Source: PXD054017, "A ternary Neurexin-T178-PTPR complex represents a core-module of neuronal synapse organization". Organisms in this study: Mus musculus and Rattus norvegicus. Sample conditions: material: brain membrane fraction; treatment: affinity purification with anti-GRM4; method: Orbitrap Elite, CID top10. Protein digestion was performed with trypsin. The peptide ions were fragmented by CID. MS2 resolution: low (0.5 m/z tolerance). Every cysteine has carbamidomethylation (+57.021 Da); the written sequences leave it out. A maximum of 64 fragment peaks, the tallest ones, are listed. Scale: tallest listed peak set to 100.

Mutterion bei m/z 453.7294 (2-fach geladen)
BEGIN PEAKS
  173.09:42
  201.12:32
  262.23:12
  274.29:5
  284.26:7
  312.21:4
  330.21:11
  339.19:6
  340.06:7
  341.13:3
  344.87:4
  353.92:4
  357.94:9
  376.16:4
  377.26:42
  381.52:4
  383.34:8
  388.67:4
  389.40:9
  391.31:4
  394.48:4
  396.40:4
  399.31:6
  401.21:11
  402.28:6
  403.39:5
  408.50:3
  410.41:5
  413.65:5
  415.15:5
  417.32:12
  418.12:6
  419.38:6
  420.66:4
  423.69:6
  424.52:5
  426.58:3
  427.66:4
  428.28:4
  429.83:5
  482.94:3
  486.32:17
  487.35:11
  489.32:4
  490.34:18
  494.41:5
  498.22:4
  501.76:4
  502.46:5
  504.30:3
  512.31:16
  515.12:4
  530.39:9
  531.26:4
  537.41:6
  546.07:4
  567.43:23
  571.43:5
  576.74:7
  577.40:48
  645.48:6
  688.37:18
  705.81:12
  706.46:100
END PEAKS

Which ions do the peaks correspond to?
706.46 y6
577.40 y5
173.09 a2
377.26 y3
201.12 b2
490.34 y4
688.37 y6-H2O
512.31 b5-H2O
417.32 b4
262.23 y2
330.21 b3
530.39 b5
645.48 b6
399.31 b4-H2O
531.26 b5 isotope
312.21 b3-H2O

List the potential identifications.
SLESIDSR
Probability correct: 0.99

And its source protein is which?
Large ribosomal subunit protein eL30 (Rpl30l1, M0RD99, Rattus norvegicus), residues 10 to 17.

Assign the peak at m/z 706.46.
m/z 706.46: y6, the last 6 residues (ESIDSR), charge 1+.